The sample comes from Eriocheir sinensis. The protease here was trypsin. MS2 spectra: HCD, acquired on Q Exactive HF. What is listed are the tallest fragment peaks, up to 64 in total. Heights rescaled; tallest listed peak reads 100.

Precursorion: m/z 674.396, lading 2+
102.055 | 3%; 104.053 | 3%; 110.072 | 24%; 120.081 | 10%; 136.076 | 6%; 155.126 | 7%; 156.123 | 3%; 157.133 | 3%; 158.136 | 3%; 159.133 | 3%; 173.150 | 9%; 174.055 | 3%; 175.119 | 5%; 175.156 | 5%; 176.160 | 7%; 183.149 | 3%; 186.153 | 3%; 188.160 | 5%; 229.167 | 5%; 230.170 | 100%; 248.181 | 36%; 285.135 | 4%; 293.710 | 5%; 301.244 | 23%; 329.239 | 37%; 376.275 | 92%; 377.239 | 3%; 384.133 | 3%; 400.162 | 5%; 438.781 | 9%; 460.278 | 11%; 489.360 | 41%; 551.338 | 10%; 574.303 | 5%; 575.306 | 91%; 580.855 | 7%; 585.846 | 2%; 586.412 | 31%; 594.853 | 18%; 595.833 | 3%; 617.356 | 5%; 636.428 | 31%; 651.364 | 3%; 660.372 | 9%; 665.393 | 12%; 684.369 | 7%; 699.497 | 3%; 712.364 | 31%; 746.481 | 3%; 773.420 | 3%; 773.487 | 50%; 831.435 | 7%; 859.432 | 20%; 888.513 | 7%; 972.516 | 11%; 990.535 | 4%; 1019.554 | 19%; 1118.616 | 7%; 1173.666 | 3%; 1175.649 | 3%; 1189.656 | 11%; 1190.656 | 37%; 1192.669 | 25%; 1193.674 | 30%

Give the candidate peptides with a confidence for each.
(tmt)-VMDHFIK(tmt)
P(correct): 0.98

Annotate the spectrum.
104.053: immonium M, 110.072: immonium H, 120.081: immonium F, 230.170: intact tag, 285.135: internal HF, 301.244: a1, 329.239: b1, 376.275: y1, 384.133: internal MDH, 400.162: internal DHF, 460.278: b2, 489.360: y2, 575.306: b3, 636.428: y3, 665.393: prec-H2O²⁺, 684.369: a4, 712.364: b4, 773.487: y4, 831.435: a5, 859.432: b5, 888.513: y5, 972.516: b6, 1019.554: y6

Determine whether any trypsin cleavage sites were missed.
Missed sites: 0.

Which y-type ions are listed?
y1, y2, y3, y4, y5 and y6.

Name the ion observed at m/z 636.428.
The peak at m/z 636.428 is the ion y3, which here means the last 3 residues (FIK), charge 1+.